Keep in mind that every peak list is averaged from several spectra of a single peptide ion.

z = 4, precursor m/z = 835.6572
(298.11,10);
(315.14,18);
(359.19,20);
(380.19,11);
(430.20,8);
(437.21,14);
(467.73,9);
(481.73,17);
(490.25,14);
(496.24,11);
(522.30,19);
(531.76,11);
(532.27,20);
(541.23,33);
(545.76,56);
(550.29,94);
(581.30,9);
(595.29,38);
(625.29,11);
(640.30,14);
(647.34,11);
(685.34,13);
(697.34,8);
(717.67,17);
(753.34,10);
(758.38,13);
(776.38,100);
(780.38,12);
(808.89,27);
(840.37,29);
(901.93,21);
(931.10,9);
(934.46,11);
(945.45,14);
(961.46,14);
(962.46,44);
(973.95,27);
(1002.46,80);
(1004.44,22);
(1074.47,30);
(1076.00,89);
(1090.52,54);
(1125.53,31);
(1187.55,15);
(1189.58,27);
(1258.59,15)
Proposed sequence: EHLGIPEWQVFGGSWGSTLALAYSQEHPDK
Confidence: high, 98%
Competing matches: none in contention
Mods: none
Molecular formula: C153H219N39O46
Order taken from the database: E1-L3, S17-L19, A22-Y23, P28-K30
Annotation:
(298.11,10) = none;
(315.14,18) = WQ internal;
(359.19,20) = y3+;
(380.19,11) = b3+;
(430.20,8) = none;
(437.21,14) = b4+;
(467.73,9) = none;
(481.73,17) = b8++;
(490.25,14) = none;
(496.24,11) = y4+;
(522.30,19) = a5+;
(531.76,11) = none;
(532.27,20) = none;
(541.23,33) = PEWQ internal;
(545.76,56) = b9++;
(550.29,94) = b5+;
(581.30,9) = none;
(595.29,38) = b10++;
(625.29,11) = y5+;
(640.30,14) = PEWQV internal;
(647.34,11) = b6+;
(685.34,13) = none;
(697.34,8) = b12++;
(717.67,17) = y20+++;
(753.34,10) = y6+;
(758.38,13) = b7-H2O+;
(776.38,100) = b7+;
(780.38,12) = y14++;
(808.89,27) = y15++;
(840.37,29) = y7+;
(901.93,21) = y16++;
(931.10,9) = none;
(934.46,11) = a8+;
(945.45,14) = y17++;
(961.46,14) = none;
(962.46,44) = b8+;
(973.95,27) = y18++;
(1002.46,80) = y19++;
(1004.44,22) = none;
(1074.47,30) = y9+;
(1076.00,89) = y20++;
(1090.52,54) = b9+;
(1125.53,31) = y21++;
(1187.55,15) = y10+;
(1189.58,27) = b10+;
(1258.59,15) = y11+

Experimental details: The material is from Zea mays. The fragmentation method was CID.